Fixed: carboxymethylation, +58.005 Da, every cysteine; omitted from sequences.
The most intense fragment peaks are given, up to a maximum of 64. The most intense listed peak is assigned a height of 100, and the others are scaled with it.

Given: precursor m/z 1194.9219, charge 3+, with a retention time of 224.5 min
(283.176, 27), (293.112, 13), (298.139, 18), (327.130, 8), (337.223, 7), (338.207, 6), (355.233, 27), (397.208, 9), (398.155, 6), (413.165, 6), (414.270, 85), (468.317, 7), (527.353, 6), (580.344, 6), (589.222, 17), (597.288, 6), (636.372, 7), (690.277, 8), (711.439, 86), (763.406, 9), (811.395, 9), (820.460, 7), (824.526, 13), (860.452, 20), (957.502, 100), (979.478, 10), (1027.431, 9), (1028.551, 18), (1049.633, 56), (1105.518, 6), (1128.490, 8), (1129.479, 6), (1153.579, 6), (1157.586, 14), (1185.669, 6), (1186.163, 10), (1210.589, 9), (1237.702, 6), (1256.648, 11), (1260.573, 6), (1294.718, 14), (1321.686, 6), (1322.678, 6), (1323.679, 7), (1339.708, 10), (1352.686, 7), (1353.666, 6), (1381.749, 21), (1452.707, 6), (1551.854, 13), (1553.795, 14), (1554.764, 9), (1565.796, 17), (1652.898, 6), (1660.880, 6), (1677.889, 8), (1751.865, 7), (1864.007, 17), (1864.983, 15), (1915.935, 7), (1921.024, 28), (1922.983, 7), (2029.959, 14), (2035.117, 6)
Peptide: ISVDDALQHPYINVWYDPAEVEAPPPQIYDK [0.90]
Mods: none
Monoisotopic mass: 3581.7355 Da
Share of listed intensity explained: 30%
Cleavages seen: 11 of 30
Precursor neutral mass: 3581.744 Da
Order taken from the database: I1-H9, P10-I12, N13-V14, Y16-D17, P18-E20, P26-K31
Marked peaks:
298.14  internal PAE
397.21  b4-H2O
413.17  internal DPAE
597.29  internal PAEVEA
763.41  y6
860.45  y7
957.50  y8
979.48  b9
1028.55  y9
1157.59  y10
1256.65  y11
1352.69  b12
1353.67  b24-NH3++
1553.80  y14
1565.80  b14
1751.87  b15
2029.96  b17

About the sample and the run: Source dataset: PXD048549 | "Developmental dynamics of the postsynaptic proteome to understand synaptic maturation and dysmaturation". The study's record names Callithrix jacchus and Mus musculus. Conditions of this sample: health: normal; time: adult; extract: postsynaptic density fraction. The digest was prepared with trypsin. The instrument in this experiment was Q Exactive HF-X; ions were fragmented by HCD.